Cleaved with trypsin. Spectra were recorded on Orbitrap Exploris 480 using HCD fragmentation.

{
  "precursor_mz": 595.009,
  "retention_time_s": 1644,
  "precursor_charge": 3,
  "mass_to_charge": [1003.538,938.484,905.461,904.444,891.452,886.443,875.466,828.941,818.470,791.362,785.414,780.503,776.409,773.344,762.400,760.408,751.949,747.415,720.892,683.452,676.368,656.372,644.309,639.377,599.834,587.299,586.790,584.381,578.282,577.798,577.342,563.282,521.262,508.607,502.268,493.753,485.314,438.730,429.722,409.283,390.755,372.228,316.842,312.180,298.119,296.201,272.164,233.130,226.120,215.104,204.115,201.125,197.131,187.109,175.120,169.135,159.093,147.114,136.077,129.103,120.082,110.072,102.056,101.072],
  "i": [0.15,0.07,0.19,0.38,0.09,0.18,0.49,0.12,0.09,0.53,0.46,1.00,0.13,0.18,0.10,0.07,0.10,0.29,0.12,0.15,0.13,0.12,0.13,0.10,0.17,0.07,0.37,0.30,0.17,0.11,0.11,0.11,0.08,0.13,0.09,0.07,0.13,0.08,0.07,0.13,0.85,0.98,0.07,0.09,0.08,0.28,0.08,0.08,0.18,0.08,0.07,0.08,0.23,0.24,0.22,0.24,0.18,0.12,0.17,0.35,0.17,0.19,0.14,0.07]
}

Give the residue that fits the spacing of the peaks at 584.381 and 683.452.
The spacing of 99.071 matches valine (V), whose residue mass is 99.068.

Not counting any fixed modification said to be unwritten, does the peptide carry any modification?
None to report.

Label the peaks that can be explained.
147.114: y1 +K
372.228: y3 +PQ
485.314: y4 +I
584.381: y5 +V
683.452: y6 +V
780.503: y7 +P
390.755: y7(2+)
791.362: b7
904.444: b8 +I
502.268: b9(2+) +V
129.103: y1-18
644.309: b6-18
773.344: b7-18
886.443: b8-18
493.753: b9-17(2+)
102.056: a1
169.135: internal VP-28
197.131: internal VP
226.120: internal PQ
296.201: internal VPV
409.283: internal IVPV
101.072: Q immonium
120.082: F immonium

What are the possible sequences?
EGKFAEEIVPVVIPQK, 0.99

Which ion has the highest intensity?
Peak at m/z 780.503, assigned y7: the last 7 residues (PVVIPQK), charge 1+.

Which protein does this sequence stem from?
Acetyl-CoA acetyltransferase (DEACI_1120, A0A8S0XVR6), residues 192 to 207.

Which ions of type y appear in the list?
y1, y3, y4, y5, y6 and y7.